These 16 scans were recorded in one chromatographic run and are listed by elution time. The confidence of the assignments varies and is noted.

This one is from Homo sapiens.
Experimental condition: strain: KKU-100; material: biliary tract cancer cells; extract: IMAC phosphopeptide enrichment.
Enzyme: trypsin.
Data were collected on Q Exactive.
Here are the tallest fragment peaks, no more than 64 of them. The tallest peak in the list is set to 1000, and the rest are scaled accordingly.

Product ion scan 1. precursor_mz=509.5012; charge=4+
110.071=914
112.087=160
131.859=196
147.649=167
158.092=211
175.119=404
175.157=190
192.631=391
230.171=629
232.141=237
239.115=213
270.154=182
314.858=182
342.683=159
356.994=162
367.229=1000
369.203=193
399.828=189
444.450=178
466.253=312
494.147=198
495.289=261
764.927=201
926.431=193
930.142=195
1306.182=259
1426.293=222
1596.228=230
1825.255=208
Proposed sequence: [+229.1629]-HQIT[+79.9663]HTREEQPHGR - low; else [+229.1629]-HQITHT[+79.9663]REEQPHGR - low
These differ only in where the modification sits.
Neutral mass: 2033.976 Da
Labelled peaks for the first candidate: 175.119: y1, 232.141: y2, 369.203: y3, 466.253: y4, 367.229: b1, 495.289: b2, 158.092: y1-NH3, 239.115: internal HT, 110.071: immonium H, 112.087: immonium R-NH3, 230.171: intact tag

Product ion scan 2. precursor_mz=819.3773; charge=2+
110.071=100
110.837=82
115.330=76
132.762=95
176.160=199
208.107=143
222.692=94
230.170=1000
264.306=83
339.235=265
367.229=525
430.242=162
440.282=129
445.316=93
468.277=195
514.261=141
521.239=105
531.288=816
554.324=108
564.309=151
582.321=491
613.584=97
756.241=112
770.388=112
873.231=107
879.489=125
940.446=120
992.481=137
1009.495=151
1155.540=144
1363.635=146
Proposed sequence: [+229.1629]-HTNPSSSS[+79.9663]PGTRT - medium; else [+229.1629]-HTNPS[+79.9663]SSSPGTRT - very low; else [+229.1629]-HTNPSS[+79.9663]SSPGTRT - very low
These differ only in where the modification sits.
Neutral mass: 1636.740 Da
Labelled peaks for the first candidate: 531.288: y5, 367.229: b1, 468.277: b2, 582.321: b3, 514.261: y5-NH3, 564.309: b3-H2O, 1009.495: b8-H3PO4, 339.235: a1, 440.282: a2, 554.324: a3, 770.388: parent-H3PO4(2+), 110.071: immonium H, 230.170: intact tag

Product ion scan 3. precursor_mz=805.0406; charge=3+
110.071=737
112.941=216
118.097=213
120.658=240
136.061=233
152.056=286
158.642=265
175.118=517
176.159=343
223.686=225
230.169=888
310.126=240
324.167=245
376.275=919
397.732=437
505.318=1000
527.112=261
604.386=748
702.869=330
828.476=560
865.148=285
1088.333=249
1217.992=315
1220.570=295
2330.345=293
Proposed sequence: [+229.1629]-RRHDS[+79.9663]VENS[+79.9663]DSHVEK[+229.1629] - medium; else [+229.1629]-RRHDSVENS[+79.9663]DS[+79.9663]HVEK[+229.1629] - very low; else [+229.1629]-RRHDS[+79.9663]VENSDS[+79.9663]HVEK[+229.1629] - very low
These differ only in where the modification sits.
Neutral mass: 2412.100 Da
Labelled peaks for the first candidate: 376.275: y1, 505.318: y2, 604.386: y3, 828.476: y5, 397.732: b4(2+), 324.167: internal SHV, 110.071: immonium H, 230.169: intact tag

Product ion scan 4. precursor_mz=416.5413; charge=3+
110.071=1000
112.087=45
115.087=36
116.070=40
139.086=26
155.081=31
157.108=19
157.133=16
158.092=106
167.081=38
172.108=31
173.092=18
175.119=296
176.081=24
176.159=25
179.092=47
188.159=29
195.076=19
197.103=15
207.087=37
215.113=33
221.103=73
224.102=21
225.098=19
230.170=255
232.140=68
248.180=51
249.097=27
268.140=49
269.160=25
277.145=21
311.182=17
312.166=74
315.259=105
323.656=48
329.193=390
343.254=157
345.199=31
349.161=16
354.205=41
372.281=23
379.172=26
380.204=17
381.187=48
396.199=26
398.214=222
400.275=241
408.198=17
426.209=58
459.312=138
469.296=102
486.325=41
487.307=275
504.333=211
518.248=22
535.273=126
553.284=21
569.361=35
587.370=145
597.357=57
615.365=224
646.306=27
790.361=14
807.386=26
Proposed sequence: [+229.1629]-LGSQHS[+79.9663]PGR - high
Calculated monoisotopic mass: 1246.6022 Da
Error: -0.1 ppm
Share of listed intensity explained: 76%
Bonds covered: 7 of 8
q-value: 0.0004
Neutral mass: 1246.602 Da
Labelled peaks: 175.119: y1, 232.140: y2, 329.193: y3, 343.254: b1, 400.275: b2, 487.307: b3, 615.365: b4, 157.108: y1-H2O, 158.092: y1-NH3, 215.113: y2-NH3, 311.182: y3-H2O, 312.166: y3-NH3, 398.214: y4-H3PO4, 535.273: y5-H3PO4, 268.140: y5-H3PO4(2+), 807.386: y8-H3PO4, 469.296: b3-H2O, 597.357: b4-H2O, 315.259: a1, 372.281: a2, 459.312: a3, 587.370: a4, 155.081: internal PG, 110.071: immonium H, 112.087: immonium R-NH3, 230.170: intact tag

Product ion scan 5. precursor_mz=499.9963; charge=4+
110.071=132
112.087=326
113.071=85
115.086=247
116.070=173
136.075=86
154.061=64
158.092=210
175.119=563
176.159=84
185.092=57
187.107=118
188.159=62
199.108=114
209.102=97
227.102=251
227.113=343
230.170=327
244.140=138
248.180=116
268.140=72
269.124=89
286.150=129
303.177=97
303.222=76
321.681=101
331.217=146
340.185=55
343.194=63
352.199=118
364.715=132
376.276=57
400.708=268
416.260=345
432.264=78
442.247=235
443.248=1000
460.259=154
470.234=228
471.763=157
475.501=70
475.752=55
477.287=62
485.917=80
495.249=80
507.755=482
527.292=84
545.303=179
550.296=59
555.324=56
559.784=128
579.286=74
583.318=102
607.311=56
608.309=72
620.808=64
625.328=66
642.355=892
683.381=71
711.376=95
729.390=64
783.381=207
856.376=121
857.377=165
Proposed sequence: [+229.1629]-TES[+79.9663]RDVDSRPEIQR - high
Calculated monoisotopic mass: 1995.9578 Da
Error: -0.8 ppm
Share of listed intensity explained: 64%
Bonds covered: 9 of 13
Neutral mass: 1995.956 Da
Labelled peaks: 175.119: y1, 303.177: y2, 416.260: y3, 545.303: y4, 642.355: y5, 321.681: y5(2+), 443.248: y7(2+), 550.296: y9(2+), 331.217: b1, 460.259: b2, 158.092: y1-NH3, 286.150: y2-NH3, 527.292: y4-H2O, 625.328: y5-NH3, 442.247: b2-H2O, 343.194: b4-H3PO4(2+), 400.708: b5-H3PO4(2+), 507.755: b7-H3PO4(2+), 303.222: a1, 432.264: a2, 475.501: parent-H3PO4(4+), 199.108: internal PE-CO, 227.102: internal PE, 244.140: internal SR, 340.185: internal PEI, 470.234: internal SRPE, 112.087: immonium R-NH3, 230.170: intact tag, 475.752: parent-H3PO4(4+) isotope

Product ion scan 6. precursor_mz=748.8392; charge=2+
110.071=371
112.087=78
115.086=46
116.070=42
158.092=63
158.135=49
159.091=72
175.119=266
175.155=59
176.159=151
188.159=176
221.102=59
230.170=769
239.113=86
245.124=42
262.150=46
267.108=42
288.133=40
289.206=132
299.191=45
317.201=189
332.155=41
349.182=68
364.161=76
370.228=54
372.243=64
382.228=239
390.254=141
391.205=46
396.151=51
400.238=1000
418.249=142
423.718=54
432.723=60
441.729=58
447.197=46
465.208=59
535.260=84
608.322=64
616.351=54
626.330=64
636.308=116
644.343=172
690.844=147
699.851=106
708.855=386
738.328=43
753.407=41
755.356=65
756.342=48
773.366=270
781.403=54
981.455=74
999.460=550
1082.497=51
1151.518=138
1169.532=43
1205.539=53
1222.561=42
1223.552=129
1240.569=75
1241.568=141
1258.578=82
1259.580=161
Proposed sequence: [+229.1629]-ST[+79.9663]PEHTWSSR - medium; else [+229.1629]-STPEHT[+79.9663]WSSR - very low
These differ only in where the modification sits.
Neutral mass: 1495.664 Da
Labelled peaks for the first candidate: 175.119: y1, 262.150: y2, 349.182: y3, 535.260: y4, 636.308: y5, 773.366: y6, 999.460: y8, 317.201: b1, 158.092: y1-NH3, 245.124: y2-NH3, 332.155: y3-NH3, 755.356: y6-H2O, 756.342: y6-NH3, 981.455: y8-H2O, 1082.497: y9-H3PO4, 400.238: b2-H3PO4, 626.330: b4-H3PO4, 432.723: b6-H3PO4(2+), 289.206: a1, 699.851: parent-H3PO4(2+), 221.102: internal HT-H2O, 239.113: internal HT, 267.108: internal EH, 288.133: internal TW, 364.161: internal PEH, 465.208: internal PEHT, 110.071: immonium H, 112.087: immonium R-NH3, 159.091: immonium W, 230.170: intact tag

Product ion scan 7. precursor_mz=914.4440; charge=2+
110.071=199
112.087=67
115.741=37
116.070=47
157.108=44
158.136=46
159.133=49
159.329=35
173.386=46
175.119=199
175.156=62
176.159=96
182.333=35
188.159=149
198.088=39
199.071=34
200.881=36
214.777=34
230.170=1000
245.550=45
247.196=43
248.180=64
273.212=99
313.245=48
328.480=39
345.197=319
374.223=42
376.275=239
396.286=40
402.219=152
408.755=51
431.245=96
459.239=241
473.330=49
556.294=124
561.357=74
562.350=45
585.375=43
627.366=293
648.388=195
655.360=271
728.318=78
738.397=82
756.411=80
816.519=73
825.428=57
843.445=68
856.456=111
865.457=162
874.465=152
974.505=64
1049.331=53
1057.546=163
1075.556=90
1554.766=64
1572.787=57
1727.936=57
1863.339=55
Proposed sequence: [+229.1629]-DGGPVTS[+79.9663]QESGQK[+229.1629] - fairly high; else [+229.1629]-DGGPVTSQES[+79.9663]GQK[+229.1629] - very low
These differ only in where the modification sits.
Calculated monoisotopic mass: 1826.8817 Da
Error: -4.5 ppm
Share of listed intensity explained: 57%
Bonds covered: 9 of 12
Neutral mass: 1826.873 Da
Labelled peaks for the first candidate: 376.275: y1, 561.357: y3, 648.388: y4, 345.197: b1, 402.219: b2, 459.239: b3, 556.294: b4, 655.360: b5, 756.411: b6, 974.505: y7-H3PO4, 1075.556: y8-H3PO4, 738.397: b6-H2O, 825.428: b7-H3PO4, 374.223: a2, 431.245: a3, 627.366: a5, 865.457: parent-H3PO4(2+), 230.170: intact tag

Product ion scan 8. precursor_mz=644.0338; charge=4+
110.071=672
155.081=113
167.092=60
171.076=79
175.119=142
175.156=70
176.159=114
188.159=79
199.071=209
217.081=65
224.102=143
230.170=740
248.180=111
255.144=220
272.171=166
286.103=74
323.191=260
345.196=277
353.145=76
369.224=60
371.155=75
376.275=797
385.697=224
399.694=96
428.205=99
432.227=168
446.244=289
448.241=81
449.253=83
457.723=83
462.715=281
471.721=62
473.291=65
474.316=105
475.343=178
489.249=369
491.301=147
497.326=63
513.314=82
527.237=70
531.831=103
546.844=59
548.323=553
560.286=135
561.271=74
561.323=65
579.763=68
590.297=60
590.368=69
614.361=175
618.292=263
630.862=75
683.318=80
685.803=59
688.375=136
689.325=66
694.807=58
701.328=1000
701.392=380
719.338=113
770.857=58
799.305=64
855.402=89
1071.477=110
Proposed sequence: [+229.1629]-TNS[+79.9663]SDSERS[+79.9663]PDLGHSTQIPR - very low; else [+229.1629]-T[+79.9663]NSS[+79.9663]DSERSPDLGHSTQIPR - very low; else [+229.1629]-T[+79.9663]NS[+79.9663]SDSERSPDLGHSTQIPR - very low; else [+229.1629]-T[+79.9663]NSSDSERS[+79.9663]PDLGHSTQIPR - very low
These differ only in where the modification sits.
Neutral mass: 2572.106 Da
Labelled peaks for the first candidate: 175.119: y1, 272.171: y2, 513.314: y4, 614.361: y5, 701.392: y6, 448.241: y8(2+), 255.144: y2-NH3, 685.803: y12-NH3(2+), 110.071: immonium H, 230.170: intact tag

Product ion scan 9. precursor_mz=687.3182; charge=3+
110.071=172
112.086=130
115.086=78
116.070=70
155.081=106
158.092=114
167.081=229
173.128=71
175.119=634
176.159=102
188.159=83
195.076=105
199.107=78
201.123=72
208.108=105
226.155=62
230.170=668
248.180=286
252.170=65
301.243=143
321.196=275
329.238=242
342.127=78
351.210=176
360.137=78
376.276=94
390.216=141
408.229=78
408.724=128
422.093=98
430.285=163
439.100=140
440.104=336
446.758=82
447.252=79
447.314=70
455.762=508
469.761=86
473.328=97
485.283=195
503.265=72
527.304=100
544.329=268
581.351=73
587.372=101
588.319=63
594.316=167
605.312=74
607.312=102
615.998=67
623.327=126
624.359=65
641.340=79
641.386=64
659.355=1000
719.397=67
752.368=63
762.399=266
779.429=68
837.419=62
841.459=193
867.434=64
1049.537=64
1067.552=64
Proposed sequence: [+229.1629]-VTNDIS[+79.9663]PESS[+79.9663]PGVGRR - medium; else [+229.1629]-VTNDIS[+79.9663]PES[+79.9663]SPGVGRR - very low; else [+229.1629]-VTNDISPES[+79.9663]S[+79.9663]PGVGRR - very low
These differ only in where the modification sits.
Neutral mass: 2058.933 Da
Labelled peaks for the first candidate: 175.119: y1, 641.386: y6, 321.196: y6(2+), 329.238: b1, 430.285: b2, 544.329: b3, 659.355: b4, 158.092: y1-NH3, 624.359: y6-NH3, 527.304: b3-NH3, 641.340: b4-H2O, 841.459: b6-H3PO4, 1067.552: b8-H3PO4, 301.243: a1, 112.086: immonium R-NH3, 230.170: intact tag

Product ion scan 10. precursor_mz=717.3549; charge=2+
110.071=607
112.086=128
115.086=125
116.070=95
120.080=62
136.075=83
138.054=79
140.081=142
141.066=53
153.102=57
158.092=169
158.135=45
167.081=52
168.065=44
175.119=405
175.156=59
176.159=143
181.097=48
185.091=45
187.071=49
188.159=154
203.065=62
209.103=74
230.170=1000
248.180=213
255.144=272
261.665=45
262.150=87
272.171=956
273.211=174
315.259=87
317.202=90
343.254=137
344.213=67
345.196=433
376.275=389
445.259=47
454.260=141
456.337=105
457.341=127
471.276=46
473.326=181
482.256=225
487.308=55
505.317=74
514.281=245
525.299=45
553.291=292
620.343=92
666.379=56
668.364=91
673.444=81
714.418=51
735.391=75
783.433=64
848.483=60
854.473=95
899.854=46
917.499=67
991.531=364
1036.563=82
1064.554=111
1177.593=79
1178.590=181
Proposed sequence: [+229.1629]-DHAIS[+79.9663]LSEPR - medium; else [+229.1629]-DHAISLS[+79.9663]EPR - very low
These differ only in where the modification sits.
Neutral mass: 1432.695 Da
Labelled peaks for the first candidate: 175.119: y1, 272.171: y2, 345.196: b1, 482.256: b2, 553.291: b3, 666.379: b4, 158.092: y1-NH3, 255.144: y2-NH3, 783.433: y7-H3PO4, 854.473: y8-H3PO4, 991.531: y9-H3PO4, 735.391: b5-H3PO4, 848.483: b6-H3PO4, 1064.554: b8-H3PO4, 317.202: a1, 454.260: a2, 525.299: a3, 668.364: parent-H3PO4(2+), 209.103: internal HA, 110.071: immonium H, 112.086: immonium R-NH3, 230.170: intact tag

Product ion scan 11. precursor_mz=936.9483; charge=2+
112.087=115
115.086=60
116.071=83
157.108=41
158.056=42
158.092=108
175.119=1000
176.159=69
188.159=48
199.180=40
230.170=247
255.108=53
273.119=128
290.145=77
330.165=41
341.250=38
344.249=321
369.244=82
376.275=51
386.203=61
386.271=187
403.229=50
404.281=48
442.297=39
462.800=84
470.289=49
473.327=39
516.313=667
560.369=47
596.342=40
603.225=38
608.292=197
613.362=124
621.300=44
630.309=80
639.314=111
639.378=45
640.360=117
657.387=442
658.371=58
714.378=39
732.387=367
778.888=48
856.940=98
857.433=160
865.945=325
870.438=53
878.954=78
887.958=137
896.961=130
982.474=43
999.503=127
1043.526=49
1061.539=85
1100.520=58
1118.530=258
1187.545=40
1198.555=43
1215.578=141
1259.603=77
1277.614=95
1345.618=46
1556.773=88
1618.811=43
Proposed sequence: [+229.1629]-RTTS[+79.9663]PSSDTDLLDR - fairly high
Calculated monoisotopic mass: 1871.8829 Da
Error: -0.5 ppm
Share of listed intensity explained: 56%
Bonds covered: 7 of 13
Neutral mass: 1871.882 Da
Labelled peaks: 175.119: y1, 290.145: y2, 403.229: y3, 516.313: y4, 732.387: y6, 1118.530: y10, 386.271: b1, 157.108: y1-H2O, 158.092: y1-NH3, 273.119: y2-NH3, 386.203: y3-NH3, 714.378: y6-H2O, 1100.520: y10-H2O, 1187.545: y11-H3PO4, 470.289: b2-NH3, 657.387: b4-H3PO4, 1043.526: b8-H3PO4, 1259.603: b10-H3PO4, 630.309: b10-H3PO4(2+), 560.369: a3, 887.958: parent-H3PO4(2+), 330.165: internal TDL, 603.225: internal PSSDTD, 112.087: immonium R-NH3, 230.170: intact tag

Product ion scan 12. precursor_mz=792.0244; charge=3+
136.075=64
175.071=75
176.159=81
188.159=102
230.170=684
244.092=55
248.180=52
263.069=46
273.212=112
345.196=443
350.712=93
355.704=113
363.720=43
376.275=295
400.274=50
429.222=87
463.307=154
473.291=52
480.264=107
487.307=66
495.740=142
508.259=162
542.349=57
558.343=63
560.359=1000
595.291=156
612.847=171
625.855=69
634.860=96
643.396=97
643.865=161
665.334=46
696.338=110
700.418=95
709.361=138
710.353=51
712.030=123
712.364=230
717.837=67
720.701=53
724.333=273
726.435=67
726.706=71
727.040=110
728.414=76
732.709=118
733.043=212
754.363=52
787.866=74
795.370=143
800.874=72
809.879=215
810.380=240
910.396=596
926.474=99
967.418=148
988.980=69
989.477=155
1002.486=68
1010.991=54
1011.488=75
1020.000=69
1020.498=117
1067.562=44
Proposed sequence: [+229.1629]-DYSEADGLS[+79.9663]ERTT[+79.9663]PSK[+229.1629] - medium; else [+229.1629]-DYSEADGLSERT[+79.9663]T[+79.9663]PSK[+229.1629] - very low; else [+229.1629]-DYSEADGLS[+79.9663]ERT[+79.9663]TPSK[+229.1629] - very low
These differ only in where the modification sits.
Neutral mass: 2373.051 Da
Labelled peaks for the first candidate: 376.275: y1, 463.307: y2, 560.359: y3, 345.196: b1, 508.259: b2, 595.291: b3, 724.333: b4, 795.370: b5, 910.396: b6, 967.418: b7, 542.349: y3-H2O, 643.396: y4-H3PO4, 717.837: b11-H3PO4(2+), 480.264: a2, 696.338: a4, 244.092: internal ADG, 136.075: immonium Y, 230.170: intact tag

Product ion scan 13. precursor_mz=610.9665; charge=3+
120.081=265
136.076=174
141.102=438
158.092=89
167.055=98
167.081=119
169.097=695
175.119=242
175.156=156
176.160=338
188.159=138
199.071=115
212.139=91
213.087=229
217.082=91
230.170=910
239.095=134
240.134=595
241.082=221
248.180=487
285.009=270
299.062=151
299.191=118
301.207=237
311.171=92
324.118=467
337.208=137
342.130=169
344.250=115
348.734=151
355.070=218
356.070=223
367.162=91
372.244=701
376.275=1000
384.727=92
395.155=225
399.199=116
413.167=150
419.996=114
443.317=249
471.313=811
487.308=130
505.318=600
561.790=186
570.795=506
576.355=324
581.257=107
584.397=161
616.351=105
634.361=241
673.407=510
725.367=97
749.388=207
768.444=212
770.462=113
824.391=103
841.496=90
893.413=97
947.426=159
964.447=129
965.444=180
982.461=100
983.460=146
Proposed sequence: [+229.1629]-AAVLS[+79.9663]DSEDEEK[+229.1629] - fairly high
Calculated monoisotopic mass: 1829.8702 Da
Error: +4.1 ppm
Share of listed intensity explained: 35%
Bonds covered: 8 of 11
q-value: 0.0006
Neutral mass: 1829.878 Da
Labelled peaks: 376.275: y1, 505.318: y2, 634.361: y3, 749.388: y4, 301.207: b1, 372.244: b2, 471.313: b3, 584.397: b4, 487.308: y2-H2O, 616.351: y3-H2O, 768.444: b6-H3PO4, 344.250: a2, 443.317: a3, 230.170: intact tag

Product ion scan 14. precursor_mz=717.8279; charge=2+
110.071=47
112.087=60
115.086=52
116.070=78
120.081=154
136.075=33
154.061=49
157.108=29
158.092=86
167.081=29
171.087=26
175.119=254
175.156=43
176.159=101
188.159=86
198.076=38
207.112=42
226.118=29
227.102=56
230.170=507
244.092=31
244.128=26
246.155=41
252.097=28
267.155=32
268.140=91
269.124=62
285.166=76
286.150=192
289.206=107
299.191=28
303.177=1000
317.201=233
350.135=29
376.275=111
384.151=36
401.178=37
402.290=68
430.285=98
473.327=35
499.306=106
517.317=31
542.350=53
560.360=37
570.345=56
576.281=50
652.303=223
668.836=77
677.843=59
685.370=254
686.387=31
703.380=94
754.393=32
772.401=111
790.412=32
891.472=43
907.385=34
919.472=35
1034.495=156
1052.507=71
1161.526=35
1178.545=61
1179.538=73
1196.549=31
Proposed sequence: [+229.1629]-SIS[+79.9663]ADSFDQR - fairly high
Calculated monoisotopic mass: 1433.6391 Da
Error: +1.5 ppm
Share of listed intensity explained: 67%
Bonds covered: 5 of 9
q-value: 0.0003
Neutral mass: 1433.641 Da
Labelled peaks: 175.119: y1, 303.177: y2, 652.303: y5, 317.201: b1, 430.285: b2, 157.108: y1-H2O, 158.092: y1-NH3, 285.166: y2-H2O, 286.150: y2-NH3, 401.178: y3-NH3, 907.385: y8-H3PO4, 499.306: b3-H3PO4, 570.345: b4-H3PO4, 685.370: b5-H3PO4, 772.401: b6-H3PO4, 919.472: b7-H3PO4, 1034.495: b8-H3PO4, 289.206: a1, 402.290: a2, 668.836: parent-H3PO4(2+), 244.092: internal DQ, 350.135: internal DSF, 112.087: immonium R-NH3, 120.081: immonium F, 230.170: intact tag

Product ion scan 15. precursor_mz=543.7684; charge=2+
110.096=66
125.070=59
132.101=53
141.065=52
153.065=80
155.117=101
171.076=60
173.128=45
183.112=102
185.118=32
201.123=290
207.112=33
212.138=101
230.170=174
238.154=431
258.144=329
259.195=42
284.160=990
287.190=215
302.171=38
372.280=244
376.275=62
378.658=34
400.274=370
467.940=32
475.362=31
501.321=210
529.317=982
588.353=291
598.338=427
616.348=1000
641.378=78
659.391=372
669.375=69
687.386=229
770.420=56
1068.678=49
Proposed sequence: [+229.1629]-GLESATS[+79.9663]L - medium; else [+229.1629]-GLESAT[+79.9663]SL - very low
These differ only in where the modification sits.
Neutral mass: 1085.522 Da
Labelled peaks for the first candidate: 132.101: y1, 287.190: b1, 400.274: b2, 529.317: b3, 616.348: b4, 687.386: b5, 201.123: y2-H3PO4, 302.171: y3-H3PO4, 598.338: b4-H2O, 669.375: b5-H2O, 770.420: b6-H2O, 259.195: a1, 372.280: a2, 501.321: a3, 588.353: a4, 659.391: a5, 230.170: intact tag

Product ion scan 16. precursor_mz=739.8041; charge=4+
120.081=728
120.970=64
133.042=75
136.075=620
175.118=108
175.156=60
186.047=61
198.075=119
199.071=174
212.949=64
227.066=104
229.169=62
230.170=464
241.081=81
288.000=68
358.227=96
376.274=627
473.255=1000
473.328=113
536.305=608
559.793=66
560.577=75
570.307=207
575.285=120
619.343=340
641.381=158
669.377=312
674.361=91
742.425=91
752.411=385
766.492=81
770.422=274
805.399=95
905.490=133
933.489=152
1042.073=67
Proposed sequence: [+229.1629]-QDPVTYIS[+79.9663]ET[+79.9663]DEEDDFM[+15.9949]C[+57.0215]K[+229.1629] - medium; else [+229.1629]-QDPVTY[+79.9663]IS[+79.9663]ETDEEDDFM[+15.9949]C[+57.0215]K[+229.1629] - very low
These differ only in where the modification sits.
Neutral mass: 2955.187 Da
Labelled peaks for the first candidate: 376.274: y1, 536.305: y2, 358.227: b1, 473.255: b2, 570.307: b3, 669.377: b4, 770.422: b5, 933.489: b6, 619.343: y3-CH4SO, 752.411: b5-H2O, 641.381: a4, 742.425: a5, 905.490: a6, 120.081: immonium F, 133.042: immonium C(cam), 136.075: immonium Y, 230.170: intact tag